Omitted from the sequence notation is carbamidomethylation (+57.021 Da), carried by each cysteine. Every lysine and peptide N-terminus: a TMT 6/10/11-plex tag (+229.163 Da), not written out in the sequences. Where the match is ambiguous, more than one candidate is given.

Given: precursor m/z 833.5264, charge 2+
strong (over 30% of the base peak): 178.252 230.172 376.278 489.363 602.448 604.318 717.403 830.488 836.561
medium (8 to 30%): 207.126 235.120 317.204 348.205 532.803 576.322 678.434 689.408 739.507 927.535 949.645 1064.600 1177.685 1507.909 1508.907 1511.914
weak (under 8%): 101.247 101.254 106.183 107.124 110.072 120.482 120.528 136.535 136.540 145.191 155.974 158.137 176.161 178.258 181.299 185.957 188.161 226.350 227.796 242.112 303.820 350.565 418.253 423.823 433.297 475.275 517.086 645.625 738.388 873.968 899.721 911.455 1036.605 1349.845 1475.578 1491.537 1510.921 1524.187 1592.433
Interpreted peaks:
830.49 → b6
604.32 → b4
717.40 → b5
836.56 → y5
230.17 → tag ion
376.28 → y1
489.36 → y2
602.45 → y3
1064.60 → b8
576.32 → a4
235.12 → internal PH
739.51 → y4
689.41 → a5
317.20 → b1
949.65 → y6
1177.69 → b9
348.21 → internal LPH
532.80 → b8^2
207.13 → internal PH-CO
927.54 → b7
475.28 → b3
1349.85 → y10
1036.61 → a8
418.25 → b2
110.07 → imm(H)
Putative peptide: STGEILPHLLK, probability 0.99
Elemental formula: C71[13C]8H134N16[15N]2O20
Mass error: +9.1 ppm
Backbone bonds with an ion: 10 of 10
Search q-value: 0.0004
Protein match: Glyceraldehyde-3-phosphate dehydrogenase (Dhaf_2781, B8FX86)
Residues: 36-46
Organism: Desulfitobacterium hafniense

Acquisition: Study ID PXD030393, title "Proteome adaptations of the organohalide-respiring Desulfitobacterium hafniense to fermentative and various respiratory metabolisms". Sample: Desulfitobacterium hafniense DCB-2. Experimental condition: strain: DCB-2; material: cells; extract: OFF-Gel peptide fraction; fraction: 09. Proteins were proteolysed with trypsin. Run on Orbitrap Fusion Lumos, fragmented with HCD.